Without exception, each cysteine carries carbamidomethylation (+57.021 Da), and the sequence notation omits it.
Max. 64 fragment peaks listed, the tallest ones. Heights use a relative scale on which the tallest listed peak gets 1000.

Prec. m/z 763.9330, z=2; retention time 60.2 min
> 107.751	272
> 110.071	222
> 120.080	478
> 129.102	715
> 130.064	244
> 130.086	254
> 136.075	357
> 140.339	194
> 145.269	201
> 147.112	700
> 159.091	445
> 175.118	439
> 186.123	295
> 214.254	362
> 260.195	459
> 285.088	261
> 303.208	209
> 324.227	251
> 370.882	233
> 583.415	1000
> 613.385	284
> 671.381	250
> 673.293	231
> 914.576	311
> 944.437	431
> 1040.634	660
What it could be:
1. WDGKDATGIPILIK	very likely, 90%
PTMs: none; Molecular formula: C71H115N17O20; Precursor mass error: +0.7 ppm; From protein: Aconitate hydratase, mitochondrial (ASPBRDRAFT_40905, A0A1L9UNG2); Residues: 555-568; Neutral mass: 1525.851 Da
Identified fragments: 147.112 is y1; 260.195 is y2; 583.415 is y5; 1040.634 is y10; 613.385 is y12^2+; 673.293 is b6; 944.437 is b9; 129.102 is y1-H2O; 130.086 is y1-NH3; 186.123 is int(GK); 324.227 is int(IPI); 159.091 is imm. W

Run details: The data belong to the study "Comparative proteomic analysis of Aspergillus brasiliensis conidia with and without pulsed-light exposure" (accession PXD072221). Species of origin: Aspergillus brasiliensis CBS 101740. Sample details: strain: CBS 101740; material: conidia; treatment: untreated control; dose: 0 J/cm2. Enzymatic digestion was performed using trypsin. The spectra were recorded on Q Exactive HF.